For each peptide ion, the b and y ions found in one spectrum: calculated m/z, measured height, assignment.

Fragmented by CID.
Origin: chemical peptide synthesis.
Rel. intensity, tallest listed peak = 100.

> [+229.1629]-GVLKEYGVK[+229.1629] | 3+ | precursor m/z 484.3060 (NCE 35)
287.1917 / 2% b1
314.2232 / 5% b4²⁺
348.2181 / 6% y4²⁺
376.2757 / 91% y1
378.7445 / 50% b5²⁺
386.2601 / 20% b2
412.7394 / 2% y5²⁺
460.2762 / 37% b6²⁺
475.3441 / 36% y2
476.7869 / 13% y6²⁺
488.7869 / 2% b7²⁺
499.3441 / 58% b3
532.3656 / 100% y3
533.3289 / 26% y7²⁺
538.3211 / 28% b8²⁺
627.4391 / 49% b4
695.4290 / 58% y4
756.4817 / 13% b5
824.4716 / 8% y5

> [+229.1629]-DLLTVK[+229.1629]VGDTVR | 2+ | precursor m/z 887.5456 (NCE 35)
345.1971 / 21% b1
375.2350 / 40% y3
458.2812 / 12% b2
490.2620 / 3% y4
502.3085 / 1% y7²⁺
547.2834 / 10% y5
564.8733 / 2% b6²⁺
571.3653 / 16% b3
602.3666 / 3% y9²⁺
614.4075 / 4% b7²⁺
642.9182 / 1% b8²⁺
646.3519 / 12% y6
658.9086 / 4% y10²⁺
672.4130 / 8% b4
700.4317 / 14% b9²⁺
715.4506 / 100% y11²⁺
750.9555 / 6% b10²⁺
771.4814 / 7% b5
800.4897 / 9% b11²⁺
1003.6097 / 14% y7
1102.6782 / 10% y8
1128.7393 / 12% b6
1203.7258 / 24% y9
1227.8077 / 9% b7
1284.8291 / 3% b8
1316.8099 / 12% y10
1399.8561 / 53% b9
1429.8939 / 13% y11
1500.9038 / 4% b10
1599.9722 / 8% b11

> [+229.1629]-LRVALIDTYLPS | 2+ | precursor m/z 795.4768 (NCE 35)
316.1867 / 1% y3
505.8316 / 11% b7²⁺
556.3555 / 4% b8²⁺
624.3533 / 6% y11²⁺
637.8871 / 26% b9²⁺
694.4291 / 100% b10²⁺
695.3246 / 15% y6
742.9556 / 6% b11²⁺
782.5450 / 1% b5
895.6290 / 3% b6
1010.6560 / 4% b7
1111.7036 / 2% b8
1274.7670 / 6% b9
1387.8511 / 19% b10